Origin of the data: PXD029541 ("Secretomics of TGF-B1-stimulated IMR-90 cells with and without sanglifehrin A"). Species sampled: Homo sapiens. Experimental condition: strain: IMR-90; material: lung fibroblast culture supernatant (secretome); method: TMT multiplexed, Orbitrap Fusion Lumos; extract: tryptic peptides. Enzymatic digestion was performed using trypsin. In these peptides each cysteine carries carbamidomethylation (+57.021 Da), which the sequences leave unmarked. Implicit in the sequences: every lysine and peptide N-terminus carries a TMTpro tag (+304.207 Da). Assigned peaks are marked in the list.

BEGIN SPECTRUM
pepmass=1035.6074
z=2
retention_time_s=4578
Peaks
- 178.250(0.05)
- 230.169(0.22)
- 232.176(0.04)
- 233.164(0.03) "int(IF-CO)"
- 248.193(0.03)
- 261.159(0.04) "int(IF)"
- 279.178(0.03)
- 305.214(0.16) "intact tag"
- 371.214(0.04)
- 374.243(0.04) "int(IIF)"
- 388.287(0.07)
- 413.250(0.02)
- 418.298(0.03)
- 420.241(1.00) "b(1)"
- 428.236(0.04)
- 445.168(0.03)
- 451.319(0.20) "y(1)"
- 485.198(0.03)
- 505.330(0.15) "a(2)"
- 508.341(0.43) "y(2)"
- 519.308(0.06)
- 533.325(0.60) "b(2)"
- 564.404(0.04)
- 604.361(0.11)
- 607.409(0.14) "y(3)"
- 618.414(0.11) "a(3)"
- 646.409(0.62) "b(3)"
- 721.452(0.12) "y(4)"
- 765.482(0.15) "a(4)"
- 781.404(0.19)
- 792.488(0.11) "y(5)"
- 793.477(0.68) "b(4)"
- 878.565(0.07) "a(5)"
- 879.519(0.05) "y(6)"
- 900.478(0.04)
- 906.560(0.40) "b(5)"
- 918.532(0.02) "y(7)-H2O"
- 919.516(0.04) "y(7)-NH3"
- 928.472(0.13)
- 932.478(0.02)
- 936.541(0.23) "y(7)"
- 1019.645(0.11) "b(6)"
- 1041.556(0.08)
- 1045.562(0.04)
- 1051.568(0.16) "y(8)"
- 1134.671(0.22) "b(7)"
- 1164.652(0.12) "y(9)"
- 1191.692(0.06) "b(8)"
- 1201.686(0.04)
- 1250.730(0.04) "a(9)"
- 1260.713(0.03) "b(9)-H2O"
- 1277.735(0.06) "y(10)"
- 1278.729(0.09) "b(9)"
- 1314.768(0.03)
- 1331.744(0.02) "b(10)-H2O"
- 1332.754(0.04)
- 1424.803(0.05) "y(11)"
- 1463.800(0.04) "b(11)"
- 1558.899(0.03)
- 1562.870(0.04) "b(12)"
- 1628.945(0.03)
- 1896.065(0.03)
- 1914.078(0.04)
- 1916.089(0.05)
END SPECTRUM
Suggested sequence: DIIFLLDGSANVGK
How sure: 0.99
Mods: only the fixed ones
Chemical formula: C82[13C]14H158N18[15N]4O27
Precursor mass error: -0.7 ppm
Source protein: Collagen alpha-3(VI) chain (COL6A3, P12111)
Species: Homo sapiens
Neutral mass: 2069.200 Da
Order not fixed by the main ion series: none